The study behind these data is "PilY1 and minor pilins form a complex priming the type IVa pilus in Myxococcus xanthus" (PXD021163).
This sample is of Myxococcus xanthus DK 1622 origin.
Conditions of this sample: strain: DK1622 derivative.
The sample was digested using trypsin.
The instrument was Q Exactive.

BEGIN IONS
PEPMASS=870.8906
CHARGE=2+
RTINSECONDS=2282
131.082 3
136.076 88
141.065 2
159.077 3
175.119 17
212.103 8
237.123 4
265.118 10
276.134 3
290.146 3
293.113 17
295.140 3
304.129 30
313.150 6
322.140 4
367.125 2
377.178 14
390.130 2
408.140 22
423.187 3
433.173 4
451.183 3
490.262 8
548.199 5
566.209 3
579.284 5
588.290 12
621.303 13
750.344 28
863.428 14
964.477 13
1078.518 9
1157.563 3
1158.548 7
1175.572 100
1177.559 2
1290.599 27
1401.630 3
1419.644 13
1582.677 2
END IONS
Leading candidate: GTYEDPNTIEMLSDR (high)
Intensity explained: 98%
Bonds covered: 13 of 14
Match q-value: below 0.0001
Source protein: Penicillin-binding protein activator LpoB (MXAN_5684, Q1D0K1)
Residues: 28-42
Organism: Myxococcus xanthus
Neutral mass: 1739.767 Da
Ions assigned: a2+ at 131.082, imm. Y at 136.076, b2-H2O+ at 141.065, b2+ at 159.077, y1+ at 175.119, int(PN) at 212.103, int(TY-CO) at 237.123, int(TY) at 265.118, y2+ at 290.146, int(YE) at 293.113, int(PNT-H2O) at 295.140, b3-H2O+ at 304.129, int(PNT) at 313.150, b3+ at 322.140, y3+ at 377.178, int(YED-H2O) at 390.130, int(YED) at 408.140, a4+ at 423.187, b4-H2O+ at 433.173, b4+ at 451.183, y4+ at 490.262, b5-H2O+ at 548.199, b5+ at 566.209, y10-H2O++ at 579.284, y10++ at 588.290, y5+ at 621.303, y6+ at 750.344, y7+ at 863.428, y8+ at 964.477, y9+ at 1078.518, y10-H2O+ at 1157.563, y10-NH3+ at 1158.548, y10+ at 1175.572, y11+ at 1290.599, y12-H2O+ at 1401.630, y12+ at 1419.644